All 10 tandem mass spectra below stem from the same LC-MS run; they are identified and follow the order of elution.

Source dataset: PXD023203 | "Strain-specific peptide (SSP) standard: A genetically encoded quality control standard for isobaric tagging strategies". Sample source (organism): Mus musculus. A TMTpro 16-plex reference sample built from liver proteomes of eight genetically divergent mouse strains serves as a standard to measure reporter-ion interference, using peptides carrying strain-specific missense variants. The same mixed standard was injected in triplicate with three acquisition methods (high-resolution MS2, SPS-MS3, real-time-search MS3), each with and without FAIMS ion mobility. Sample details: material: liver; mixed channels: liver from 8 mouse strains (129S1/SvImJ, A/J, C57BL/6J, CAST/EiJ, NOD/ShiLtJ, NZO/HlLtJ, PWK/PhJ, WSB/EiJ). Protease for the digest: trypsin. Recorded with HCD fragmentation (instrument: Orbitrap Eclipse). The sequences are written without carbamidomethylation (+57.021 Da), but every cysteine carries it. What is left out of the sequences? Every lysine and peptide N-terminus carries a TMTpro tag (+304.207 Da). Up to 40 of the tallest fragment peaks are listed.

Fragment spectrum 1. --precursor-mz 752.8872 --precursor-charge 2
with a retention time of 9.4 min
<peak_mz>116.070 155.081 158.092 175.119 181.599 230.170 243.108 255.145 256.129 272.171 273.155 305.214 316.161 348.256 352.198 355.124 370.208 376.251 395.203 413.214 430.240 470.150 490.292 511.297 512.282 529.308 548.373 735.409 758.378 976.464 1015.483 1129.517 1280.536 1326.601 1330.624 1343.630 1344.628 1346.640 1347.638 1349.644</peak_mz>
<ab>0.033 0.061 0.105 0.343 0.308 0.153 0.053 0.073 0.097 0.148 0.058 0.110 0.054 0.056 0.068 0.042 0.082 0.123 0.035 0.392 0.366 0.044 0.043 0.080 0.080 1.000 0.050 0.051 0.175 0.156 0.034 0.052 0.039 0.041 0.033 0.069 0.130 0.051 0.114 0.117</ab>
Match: ANQEGGDVPGTR, probability 99%
Theoretical neutral mass: 1503.7602 Da
Organism: Mus musculus
Order not fixed by the main ion series: Q3-E4, G5-D7, P9-T11
Explained peaks: {"y1+": 175.119, "y4+": 430.240, "y5+": 529.308, "y8+": 758.378, "y10+": 1015.483, "y11+": 1129.517, "b1+": 376.251, "b2+": 490.292, "b7+": 976.464, "y1-NH3+": 158.092, "y3-NH3+": 316.161, "y4-NH3+": 413.214, "y5-H2O+": 511.297, "y5-NH3+": 512.282, "a1+": 348.256, "internal PG": 155.081, "internal NQ": 243.108, "internal PGT": 256.129, "whole tag": 305.214}

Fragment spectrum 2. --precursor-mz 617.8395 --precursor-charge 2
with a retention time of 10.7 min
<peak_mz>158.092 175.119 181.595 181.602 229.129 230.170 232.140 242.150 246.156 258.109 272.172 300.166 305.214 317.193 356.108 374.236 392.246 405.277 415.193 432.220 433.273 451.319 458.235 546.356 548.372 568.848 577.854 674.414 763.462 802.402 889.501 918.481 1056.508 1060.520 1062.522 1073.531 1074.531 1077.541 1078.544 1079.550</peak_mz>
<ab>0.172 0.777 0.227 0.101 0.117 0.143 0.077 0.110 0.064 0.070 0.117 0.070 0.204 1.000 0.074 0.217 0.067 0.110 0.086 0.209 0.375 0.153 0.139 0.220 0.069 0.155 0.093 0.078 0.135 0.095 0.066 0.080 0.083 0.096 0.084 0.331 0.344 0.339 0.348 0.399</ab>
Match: QLQEDAAR, probability 99%
Theoretical neutral mass: 1233.6638 Da
Organism: Mus musculus
Order not fixed by the main ion series: none
Explained peaks: {"y1+": 175.119, "y2+": 246.156, "y3+": 317.193, "y4+": 432.220, "y7+": 802.402, "b1+": 433.273, "b2+": 546.356, "b3+": 674.414, "b5+": 918.481, "y1-NH3+": 158.092, "y2-NH3+": 229.129, "y3-NH3+": 300.166, "y4-NH3+": 415.193, "a1+": 405.277, "internal LQ": 242.150, "internal QE": 258.109, "whole tag": 305.214}

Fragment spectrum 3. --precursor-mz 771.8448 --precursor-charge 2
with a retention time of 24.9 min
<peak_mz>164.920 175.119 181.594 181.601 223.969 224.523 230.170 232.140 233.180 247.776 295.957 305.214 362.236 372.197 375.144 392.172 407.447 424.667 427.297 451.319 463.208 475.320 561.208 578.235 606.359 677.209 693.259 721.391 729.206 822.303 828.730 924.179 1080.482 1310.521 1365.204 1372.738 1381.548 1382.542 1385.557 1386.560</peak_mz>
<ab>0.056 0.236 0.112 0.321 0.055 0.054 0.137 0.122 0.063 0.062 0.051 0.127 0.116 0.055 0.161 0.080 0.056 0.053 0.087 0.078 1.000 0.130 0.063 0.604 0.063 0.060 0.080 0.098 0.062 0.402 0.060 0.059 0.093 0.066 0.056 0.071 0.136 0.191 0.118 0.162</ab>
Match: GIMDEDDACGR, probability 99%
Theoretical neutral mass: 1541.6775 Da
Organism: Mus musculus
Order not fixed by the main ion series: none
Explained peaks: {"y1+": 175.119, "y2+": 232.140, "y3+": 392.172, "y4+": 463.208, "y5+": 578.235, "y6+": 693.259, "y7+": 822.303, "b1+": 362.236, "b2+": 475.320, "b3+": 606.359, "b4+": 721.391, "b7+": 1080.482, "y3-NH3+": 375.144, "y5-NH3+": 561.208, "whole tag": 305.214}

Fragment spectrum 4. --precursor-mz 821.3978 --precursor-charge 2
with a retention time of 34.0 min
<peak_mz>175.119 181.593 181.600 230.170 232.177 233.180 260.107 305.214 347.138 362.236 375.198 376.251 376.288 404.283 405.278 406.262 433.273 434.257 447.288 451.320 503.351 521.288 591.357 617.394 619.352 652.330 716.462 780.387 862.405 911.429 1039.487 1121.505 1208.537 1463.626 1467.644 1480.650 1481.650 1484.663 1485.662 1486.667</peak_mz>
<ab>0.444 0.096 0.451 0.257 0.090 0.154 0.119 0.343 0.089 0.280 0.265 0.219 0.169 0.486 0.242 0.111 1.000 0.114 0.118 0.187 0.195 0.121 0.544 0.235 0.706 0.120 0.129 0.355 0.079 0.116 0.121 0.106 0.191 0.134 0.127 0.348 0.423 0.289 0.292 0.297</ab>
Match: ESMQMQVEAER, probability 99%
Theoretical neutral mass: 1640.7823 Da
Organism: Mus musculus
Order not fixed by the main ion series: V7-E8, A9-E10
Explained peaks: {"y1+": 175.119, "y3+": 375.198, "y7+": 862.405, "y9+": 1121.505, "y10+": 1208.537, "b1+": 434.257, "b2+": 521.288, "b3+": 652.330, "b4+": 780.387, "b5+": 911.429, "b6+": 1039.487, "a1+": 406.262, "internal SMQ": 347.138, "whole tag": 305.214}

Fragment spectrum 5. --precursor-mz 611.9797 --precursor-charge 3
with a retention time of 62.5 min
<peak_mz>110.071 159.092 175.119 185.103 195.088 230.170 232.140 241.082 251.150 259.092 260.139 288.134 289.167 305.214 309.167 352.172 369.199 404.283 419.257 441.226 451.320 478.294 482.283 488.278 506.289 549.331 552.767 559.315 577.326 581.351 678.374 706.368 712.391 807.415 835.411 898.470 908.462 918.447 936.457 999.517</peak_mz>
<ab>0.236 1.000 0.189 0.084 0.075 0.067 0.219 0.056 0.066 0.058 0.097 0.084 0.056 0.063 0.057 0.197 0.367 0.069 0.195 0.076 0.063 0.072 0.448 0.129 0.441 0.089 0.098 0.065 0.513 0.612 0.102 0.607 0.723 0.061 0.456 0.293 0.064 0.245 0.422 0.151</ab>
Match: NSAEETWMVIHGR, probability 99%
Theoretical neutral mass: 1832.9164 Da
Organism: Mus musculus
Order not fixed by the main ion series: none
Explained peaks: {"y1+": 175.119, "y2+": 232.140, "y3+": 369.199, "y3++": 185.103, "y4+": 482.283, "y5+": 581.351, "y6+": 712.391, "y7+": 898.470, "y8+": 999.517, "b1+": 419.257, "b2+": 506.289, "b3+": 577.326, "b4+": 706.368, "b5+": 835.411, "b6+": 936.457, "y3-NH3+": 352.172, "y7-NH3++": 441.226, "b2-H2O+": 488.278, "b3-H2O+": 559.315, "b6-H2O+": 918.447, "a2+": 478.294, "a3+": 549.331, "a4+": 678.374, "a5+": 807.415, "a6+": 908.462, "internal HG": 195.088, "internal EE-H2O": 241.082, "internal IH": 251.150, "internal EE": 259.092, "internal TW-CO": 260.139, "internal TW": 288.134, "Imm-H": 110.071, "Imm-W": 159.092, "whole tag": 305.214}

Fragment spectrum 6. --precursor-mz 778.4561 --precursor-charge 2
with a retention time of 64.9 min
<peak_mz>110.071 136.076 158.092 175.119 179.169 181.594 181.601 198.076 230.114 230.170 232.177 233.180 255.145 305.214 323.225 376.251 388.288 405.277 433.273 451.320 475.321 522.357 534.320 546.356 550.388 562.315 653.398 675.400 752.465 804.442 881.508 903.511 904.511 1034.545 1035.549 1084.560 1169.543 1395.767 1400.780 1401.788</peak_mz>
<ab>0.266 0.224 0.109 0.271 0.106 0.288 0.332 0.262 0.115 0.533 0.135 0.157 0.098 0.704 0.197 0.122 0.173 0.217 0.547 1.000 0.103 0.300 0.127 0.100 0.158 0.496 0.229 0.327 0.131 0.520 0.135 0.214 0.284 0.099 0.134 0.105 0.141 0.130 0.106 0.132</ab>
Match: QEIEVMAK, probability 99%
Theoretical neutral mass: 1554.8937 Da
Organism: Mus musculus
Order not fixed by the main ion series: none
Explained peaks: {"y1+": 451.320, "y2+": 522.357, "y3+": 653.398, "y4+": 752.465, "y5+": 881.508, "b1+": 433.273, "b2+": 562.315, "b3+": 675.400, "b4+": 804.442, "b5+": 903.511, "b6+": 1034.545, "a1+": 405.277, "a2+": 534.320, "whole tag": 305.214}

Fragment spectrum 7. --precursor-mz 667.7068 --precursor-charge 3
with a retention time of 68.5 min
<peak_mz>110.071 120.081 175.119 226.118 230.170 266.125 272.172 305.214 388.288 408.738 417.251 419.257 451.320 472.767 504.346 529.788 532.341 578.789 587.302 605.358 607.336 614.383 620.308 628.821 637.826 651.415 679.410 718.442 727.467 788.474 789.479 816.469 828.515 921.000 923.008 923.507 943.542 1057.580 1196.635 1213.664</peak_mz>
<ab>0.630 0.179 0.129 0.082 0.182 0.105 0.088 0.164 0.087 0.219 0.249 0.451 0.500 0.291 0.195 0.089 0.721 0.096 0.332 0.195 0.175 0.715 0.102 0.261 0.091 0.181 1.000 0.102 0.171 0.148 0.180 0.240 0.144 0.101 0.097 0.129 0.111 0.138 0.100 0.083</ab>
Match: NIFHQNDTIYK, probability 99%
Theoretical neutral mass: 2000.0977 Da
Organism: Mus musculus
Order not fixed by the main ion series: none
Explained peaks: {"y1+": 451.320, "y2+": 614.383, "y3+": 727.467, "y4+": 828.515, "y5+": 943.542, "y6+": 1057.580, "b1+": 419.257, "b2+": 532.341, "b3+": 679.410, "b4+": 816.469, "b4++": 408.738, "b5++": 472.767, "b6++": 529.788, "b7++": 587.302, "b8++": 637.826, "b7-NH3++": 578.789, "b8-H2O++": 628.821, "a2+": 504.346, "a3+": 651.415, "a4+": 788.474, "internal HQ": 266.125, "Imm-H": 110.071, "Imm-F": 120.081, "whole tag": 305.214}
Further peaks fit a co-eluting peptide: VNSLAPGAISGTEGLRR/3 at m/z 668.05, with y1+ 175.119, b3+ 605.358, b4+ 718.442, b5+ 789.479, y12+ 1213.664

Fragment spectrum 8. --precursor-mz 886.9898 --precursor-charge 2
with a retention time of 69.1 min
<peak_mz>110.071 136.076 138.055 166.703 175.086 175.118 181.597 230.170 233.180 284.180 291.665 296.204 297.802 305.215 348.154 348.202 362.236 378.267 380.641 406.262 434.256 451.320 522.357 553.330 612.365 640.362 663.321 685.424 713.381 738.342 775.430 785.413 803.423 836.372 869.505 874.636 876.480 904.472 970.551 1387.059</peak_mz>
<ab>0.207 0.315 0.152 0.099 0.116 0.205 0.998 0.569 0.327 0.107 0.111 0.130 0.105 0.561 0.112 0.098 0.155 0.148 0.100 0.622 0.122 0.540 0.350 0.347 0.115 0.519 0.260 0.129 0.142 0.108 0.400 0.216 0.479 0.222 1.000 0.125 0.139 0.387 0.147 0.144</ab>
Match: TFSYTPSYAK, probability 99%
Theoretical neutral mass: 1771.9642 Da
Organism: Mus musculus
Order not fixed by the main ion series: P6-S7
Explained peaks: {"y1+": 451.320, "y2+": 522.357, "y3+": 685.424, "y5+": 869.505, "y6+": 970.551, "b1+": 406.262, "b2+": 553.330, "b3+": 640.362, "b4+": 803.423, "b5+": 904.472, "b4-H2O+": 785.413, "a1+": 378.267, "a3+": 612.365, "a4+": 775.430, "a5+": 876.480, "internal PSY": 348.154, "Imm-Y": 136.076, "whole tag": 305.215}

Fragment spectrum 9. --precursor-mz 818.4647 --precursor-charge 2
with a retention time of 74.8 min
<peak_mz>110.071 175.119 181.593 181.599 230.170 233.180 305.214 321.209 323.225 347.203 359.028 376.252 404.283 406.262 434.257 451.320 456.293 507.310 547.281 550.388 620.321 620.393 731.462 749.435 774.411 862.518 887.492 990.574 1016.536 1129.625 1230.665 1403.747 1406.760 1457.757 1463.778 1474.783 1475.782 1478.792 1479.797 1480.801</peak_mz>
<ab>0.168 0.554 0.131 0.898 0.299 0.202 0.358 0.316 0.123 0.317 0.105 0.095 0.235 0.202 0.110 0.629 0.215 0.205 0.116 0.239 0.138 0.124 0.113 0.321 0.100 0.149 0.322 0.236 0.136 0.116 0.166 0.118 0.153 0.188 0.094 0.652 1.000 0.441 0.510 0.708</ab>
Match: TTIELQVAEATR, probability 99%
Theoretical neutral mass: 1634.9164 Da
Organism: Mus musculus
Order not fixed by the main ion series: A8-E9, A10-T11
Explained peaks: {"y1+": 175.119, "y3+": 347.203, "y5+": 547.281, "y7+": 774.411, "y8+": 887.492, "y9+": 1016.536, "y10+": 1129.625, "y11+": 1230.665, "b1+": 406.262, "b2+": 507.310, "b3+": 620.393, "b4+": 749.435, "b5+": 862.518, "b6+": 990.574, "whole tag": 305.214}

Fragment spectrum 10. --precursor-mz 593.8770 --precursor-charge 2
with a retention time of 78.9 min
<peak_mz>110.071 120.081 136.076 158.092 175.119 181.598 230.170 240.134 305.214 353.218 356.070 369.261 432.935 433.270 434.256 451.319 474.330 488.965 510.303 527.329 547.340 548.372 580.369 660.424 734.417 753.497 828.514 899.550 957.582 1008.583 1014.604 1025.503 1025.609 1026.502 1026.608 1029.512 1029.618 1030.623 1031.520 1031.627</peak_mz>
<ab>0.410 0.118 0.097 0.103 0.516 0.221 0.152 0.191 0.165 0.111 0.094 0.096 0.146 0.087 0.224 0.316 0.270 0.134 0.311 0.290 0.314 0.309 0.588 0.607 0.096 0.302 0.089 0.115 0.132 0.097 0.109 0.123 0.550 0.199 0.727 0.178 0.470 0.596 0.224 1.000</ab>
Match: ELIPAAIR, probability 99%
Theoretical neutral mass: 1185.7406 Da
Organism: Mus musculus
Order not fixed by the main ion series: P4-A5
Explained peaks: {"y1+": 175.119, "y5+": 527.329, "y7+": 753.497, "b1+": 434.256, "b2+": 547.340, "b3+": 660.424, "b5+": 828.514, "b6+": 899.550, "y1-NH3+": 158.092, "y5-NH3+": 510.303, "internal PAA": 240.134, "internal IPAA": 353.218, "whole tag": 305.214}